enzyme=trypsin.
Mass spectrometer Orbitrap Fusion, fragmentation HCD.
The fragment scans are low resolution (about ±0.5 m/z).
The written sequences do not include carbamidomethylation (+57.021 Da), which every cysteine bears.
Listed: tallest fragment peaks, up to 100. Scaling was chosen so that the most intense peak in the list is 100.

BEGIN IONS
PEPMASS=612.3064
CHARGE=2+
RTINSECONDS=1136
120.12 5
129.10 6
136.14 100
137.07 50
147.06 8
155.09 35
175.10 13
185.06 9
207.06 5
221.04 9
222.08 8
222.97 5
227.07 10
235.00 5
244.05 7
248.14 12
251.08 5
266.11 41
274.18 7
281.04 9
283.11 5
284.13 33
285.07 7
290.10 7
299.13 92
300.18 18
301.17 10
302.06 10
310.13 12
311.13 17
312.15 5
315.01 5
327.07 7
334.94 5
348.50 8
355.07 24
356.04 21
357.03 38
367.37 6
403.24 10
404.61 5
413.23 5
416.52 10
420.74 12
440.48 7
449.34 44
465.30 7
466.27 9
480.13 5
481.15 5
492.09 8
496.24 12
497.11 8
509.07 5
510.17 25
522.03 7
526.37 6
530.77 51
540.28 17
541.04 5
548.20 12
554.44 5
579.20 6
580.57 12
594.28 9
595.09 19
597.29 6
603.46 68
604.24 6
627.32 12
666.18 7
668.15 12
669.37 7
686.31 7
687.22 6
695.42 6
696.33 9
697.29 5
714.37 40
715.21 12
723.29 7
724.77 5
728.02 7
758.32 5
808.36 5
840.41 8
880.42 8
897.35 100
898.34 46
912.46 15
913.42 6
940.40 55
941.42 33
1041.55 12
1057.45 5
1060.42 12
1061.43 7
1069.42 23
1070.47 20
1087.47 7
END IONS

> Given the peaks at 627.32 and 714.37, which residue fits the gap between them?
Observed difference: 87.05. Matching residue: serine (S). Residue mass: 87.03.

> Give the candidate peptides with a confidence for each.
R[Label:13C(6)15N(4)]SLEMSPEEK[Label:13C(6)15N(2)] (confidence 99%)

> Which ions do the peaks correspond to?
155.09 → y1
266.11 → y2-H2O
284.13 → y2
299.13 → y5++
413.23 → y3
496.24 → b4
510.17 → y4
579.20 → y5-H2O
597.29 → y5
603.46 → precursor-H2O++
627.32 → b5
686.31 → a6
696.33 → b6-H2O
714.37 → b6
715.21 → b6 isotope
840.41 → y7-NH3
912.46 → a8
940.40 → b8
941.42 → b8 isotope
1057.45 → y9
1069.42 → b9

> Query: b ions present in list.
b4, b5, b6, b8 and b9.

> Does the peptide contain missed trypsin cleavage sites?
The peptide contains none.